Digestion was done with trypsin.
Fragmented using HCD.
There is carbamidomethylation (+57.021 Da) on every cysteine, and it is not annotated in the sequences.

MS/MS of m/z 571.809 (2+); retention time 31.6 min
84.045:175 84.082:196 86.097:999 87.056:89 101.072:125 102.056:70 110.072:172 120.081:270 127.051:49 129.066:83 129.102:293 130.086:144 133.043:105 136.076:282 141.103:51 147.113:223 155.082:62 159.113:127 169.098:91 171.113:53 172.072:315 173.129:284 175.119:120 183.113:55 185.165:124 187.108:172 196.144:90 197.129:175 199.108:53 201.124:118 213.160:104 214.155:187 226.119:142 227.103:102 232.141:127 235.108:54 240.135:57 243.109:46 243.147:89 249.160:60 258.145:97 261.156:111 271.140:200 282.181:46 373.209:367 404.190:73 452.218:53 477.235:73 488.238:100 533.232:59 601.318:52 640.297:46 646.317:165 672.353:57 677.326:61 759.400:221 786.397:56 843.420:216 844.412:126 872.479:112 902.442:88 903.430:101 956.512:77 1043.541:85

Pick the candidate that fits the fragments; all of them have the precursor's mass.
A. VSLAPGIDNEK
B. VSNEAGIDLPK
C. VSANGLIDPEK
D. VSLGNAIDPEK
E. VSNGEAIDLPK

D, which is VSLGNAIDPEK. b and y ion matches: 5 for A, 4 for B, 8 for C, 10 for D and 4 for E.

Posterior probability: 0.99
Fragment ions: y1 147.113; y3 373.209; y4 488.238; y5 601.318; y6 672.353; y7 786.397; y8 843.420; y9 956.512; y10 1043.541; b2 187.108; y1-H2O 129.102; y1-NH3 130.086; y2-H2O 258.145; b2-H2O 169.098; b3-H2O 282.181; a2 159.113; int. GNA 243.109; E-H2O immonium 84.045; K-NH3 immonium 84.082; L/I immonium 86.097; N immonium 87.056; E immonium 102.056